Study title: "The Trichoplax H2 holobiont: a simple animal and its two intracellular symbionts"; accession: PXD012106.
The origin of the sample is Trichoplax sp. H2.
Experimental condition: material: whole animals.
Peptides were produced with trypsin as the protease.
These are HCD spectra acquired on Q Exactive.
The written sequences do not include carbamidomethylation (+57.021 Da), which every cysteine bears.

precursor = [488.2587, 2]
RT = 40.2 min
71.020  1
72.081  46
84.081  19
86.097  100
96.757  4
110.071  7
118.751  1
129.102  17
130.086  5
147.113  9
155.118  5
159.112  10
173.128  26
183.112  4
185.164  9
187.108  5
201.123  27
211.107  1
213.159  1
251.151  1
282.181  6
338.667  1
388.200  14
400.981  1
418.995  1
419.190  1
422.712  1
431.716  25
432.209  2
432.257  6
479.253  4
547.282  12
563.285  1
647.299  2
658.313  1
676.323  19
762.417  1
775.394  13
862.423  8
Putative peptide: LSVEDREK [0.99]
Mods: none
Error: -0.4 ppm
Share of listed intensity explained: 90%
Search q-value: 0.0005
Peak annotations:
- 86.10: imm(L/I)
- 72.08: imm(V)
- 201.12: b_2
- 173.13: a_2
- 431.72: y_7++
- 84.08: imm(K-NH3)
- 676.32: y_5
- 129.10: y_1-H2O
- 388.20: y_6++
- 775.39: y_6
- 547.28: y_4
- 159.11: internal SV-CO
- 147.11: y_1
- 862.42: y_7
- 282.18: b_3-H2O
- 432.26: y_3
- 130.09: y_1-NH3
- 187.11: internal SV
- 183.11: b_2-H2O
- 479.25: precursor-H2O++
- 422.71: y_7-H2O++
- 658.31: y_5-H2O
- 338.67: y_5++